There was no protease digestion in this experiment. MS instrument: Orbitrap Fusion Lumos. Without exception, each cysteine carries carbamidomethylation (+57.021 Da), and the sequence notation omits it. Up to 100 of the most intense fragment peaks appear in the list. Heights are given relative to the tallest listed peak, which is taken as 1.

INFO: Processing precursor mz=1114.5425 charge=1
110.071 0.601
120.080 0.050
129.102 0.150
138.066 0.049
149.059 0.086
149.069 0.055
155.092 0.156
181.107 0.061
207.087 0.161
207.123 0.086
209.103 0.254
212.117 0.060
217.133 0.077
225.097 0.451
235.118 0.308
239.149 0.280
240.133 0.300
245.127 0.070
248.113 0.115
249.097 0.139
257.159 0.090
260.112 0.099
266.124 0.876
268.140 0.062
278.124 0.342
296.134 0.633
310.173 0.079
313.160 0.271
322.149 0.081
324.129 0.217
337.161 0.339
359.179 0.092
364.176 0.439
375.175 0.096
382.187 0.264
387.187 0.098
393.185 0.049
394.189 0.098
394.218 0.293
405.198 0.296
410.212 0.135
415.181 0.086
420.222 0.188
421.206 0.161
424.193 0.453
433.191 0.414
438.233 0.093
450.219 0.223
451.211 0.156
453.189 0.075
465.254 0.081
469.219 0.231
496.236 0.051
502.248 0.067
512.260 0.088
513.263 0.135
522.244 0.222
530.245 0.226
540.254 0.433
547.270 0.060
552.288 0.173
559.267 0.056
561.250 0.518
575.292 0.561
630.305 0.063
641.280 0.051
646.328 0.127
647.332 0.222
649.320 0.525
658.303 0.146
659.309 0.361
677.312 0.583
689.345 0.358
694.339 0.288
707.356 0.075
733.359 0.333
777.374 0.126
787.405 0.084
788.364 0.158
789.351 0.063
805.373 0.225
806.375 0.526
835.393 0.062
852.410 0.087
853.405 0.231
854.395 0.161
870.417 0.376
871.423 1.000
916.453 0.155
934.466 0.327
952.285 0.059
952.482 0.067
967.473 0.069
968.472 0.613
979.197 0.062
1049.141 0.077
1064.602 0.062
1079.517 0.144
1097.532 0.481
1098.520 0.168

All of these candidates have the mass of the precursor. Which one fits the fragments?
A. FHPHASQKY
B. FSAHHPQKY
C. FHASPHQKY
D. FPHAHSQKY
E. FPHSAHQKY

The answer is E, FPHSAHQKY. Count the b and y ions that match: 7 for A, 5 for B, 7 for C, 9 for D and 13 for E.

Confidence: confident, 99%
What each peak is: 310.173 is y2 +KY, 438.233 is y3 +Q, 575.292 is y4 +H, 646.328 is y5 +A, 733.359 is y6 +S, 870.417 is y7 +H, 967.473 is y8 +P, 245.127 is b2 +FP, 382.187 is b3 +H, 469.219 is b4 +S, 540.254 is b5 +A, 677.312 is b6 +H, 805.373 is b7 +Q, 420.222 is y3-H2O, 852.410 is y7-H2O, 451.211 is b4-H2O, 522.244 is b5-H2O, 217.133 is a2, 512.260 is a5, 649.320 is a6, 777.374 is a7, 278.124 is internal-HSA-H2O, 296.134 is internal-HSA, 322.149 is internal-PHS, 337.161 is internal-AHQ, 393.185 is internal-PHSA, 394.218 is internal-HQK, 424.193 is internal-SAHQ, 433.191 is internal-HSAH, 465.254 is internal-AHQK, 530.245 is internal-PHSAH, 658.303 is internal-PHSAHQ, 110.071 is imm(H), 120.080 is imm(F)